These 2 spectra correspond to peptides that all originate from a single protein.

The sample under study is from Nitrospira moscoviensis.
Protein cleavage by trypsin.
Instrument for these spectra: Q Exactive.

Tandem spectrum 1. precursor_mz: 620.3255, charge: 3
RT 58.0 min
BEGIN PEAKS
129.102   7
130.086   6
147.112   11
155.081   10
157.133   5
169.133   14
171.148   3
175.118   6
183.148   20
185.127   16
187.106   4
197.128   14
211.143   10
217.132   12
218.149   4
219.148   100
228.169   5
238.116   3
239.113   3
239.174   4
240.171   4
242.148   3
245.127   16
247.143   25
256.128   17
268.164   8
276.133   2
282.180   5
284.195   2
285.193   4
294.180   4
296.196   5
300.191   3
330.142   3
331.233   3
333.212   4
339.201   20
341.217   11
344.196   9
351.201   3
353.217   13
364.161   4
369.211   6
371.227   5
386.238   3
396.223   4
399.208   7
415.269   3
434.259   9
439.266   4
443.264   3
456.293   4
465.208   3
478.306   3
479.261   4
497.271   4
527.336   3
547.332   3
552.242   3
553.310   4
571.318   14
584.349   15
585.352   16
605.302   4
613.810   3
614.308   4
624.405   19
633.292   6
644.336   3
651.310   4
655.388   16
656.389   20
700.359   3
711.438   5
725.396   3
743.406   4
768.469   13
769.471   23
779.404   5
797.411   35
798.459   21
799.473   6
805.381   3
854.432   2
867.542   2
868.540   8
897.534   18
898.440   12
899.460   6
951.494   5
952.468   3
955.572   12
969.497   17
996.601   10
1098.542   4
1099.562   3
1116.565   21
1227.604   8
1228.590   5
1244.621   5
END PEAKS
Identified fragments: 147.112 [y1 +K] | 333.212 [y3 +SV] | 434.259 [y4 +T] | 571.318 [y5 +H] | 700.359 [y6 +E] | 797.411 [y7 +P] | 399.208 [y7 2+] | 969.497 [y9 +AT] | 1116.565 [y10 +F] | 1244.621 [y11 +Q] | 247.143 [b2 +FV] | 743.406 [b7] | 129.102 [y1-H2O] | 130.086 [y1-NH3] | 228.169 [y2-H2O] | 553.310 [y5-H2O] | 779.404 [y7-H2O] | 951.494 [y9-H2O] | 952.468 [y9-NH3] | 1227.604 [y11-NH3] | 613.810 [y11-H2O 2+] | 725.396 [b7-H2O] | 219.148 [a2] | 238.116 [internal-TGP-H2O] | 256.128 [internal-TGP] | 268.164 [internal-GPL] | 339.201 [internal-PLQ] | 364.161 [internal-PEH] | 369.211 [internal-TGPL] | 396.223 [internal-GPLQ] | 465.208 [internal-TPEH] | 552.242 [internal-PEHTS] | 651.310 [internal-PEHTSV] | 614.308 [y11-H2O 2+ isotope]
Suggested sequence: FVTGPLQFATPEHTSVK, probability 99%
Looks chimeric with: LAVSVIAGAPIAR, 2+, precursor 619.38. Ions: 175.118 [y1] | 185.127 [b2] | 284.195 [b3] | 371.227 [b4] | 456.293 [y4] | 584.349 [y6] | 655.388 [y7] | 711.438 [b8] | 768.469 [y8] | 867.542 [y9]

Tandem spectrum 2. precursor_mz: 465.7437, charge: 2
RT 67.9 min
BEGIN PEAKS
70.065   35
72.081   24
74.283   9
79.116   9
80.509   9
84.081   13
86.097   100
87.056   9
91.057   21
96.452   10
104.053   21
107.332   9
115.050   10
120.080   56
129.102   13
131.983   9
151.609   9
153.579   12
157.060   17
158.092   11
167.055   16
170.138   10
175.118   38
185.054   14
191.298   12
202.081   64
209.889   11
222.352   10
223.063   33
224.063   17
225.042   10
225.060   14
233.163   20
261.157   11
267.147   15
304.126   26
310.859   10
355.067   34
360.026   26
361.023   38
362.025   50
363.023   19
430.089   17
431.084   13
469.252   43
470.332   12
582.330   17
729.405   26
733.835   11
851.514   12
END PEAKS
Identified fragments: 175.118 [y1 +R] | 469.252 [y3 +FF] | 729.405 [y5 +FI] | 202.081 [b2 +SN] | 158.092 [y1-NH3] | 185.054 [b2-NH3] | 86.097 [imm. L/I] | 87.056 [imm. N] | 120.080 [imm. F]
Suggested sequence: SNFIFFR, probability 90%

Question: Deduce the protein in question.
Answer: DUF5666 domain-containing protein (NITMOv2_4586, A0A0K2GJD1).

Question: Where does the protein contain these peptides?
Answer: SNFIFFR (212-218), FVTGPLQFATPEHTSVK (266-282).

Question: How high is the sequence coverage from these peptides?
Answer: The peptides cover 24 of the 327 residues, i.e. 7%.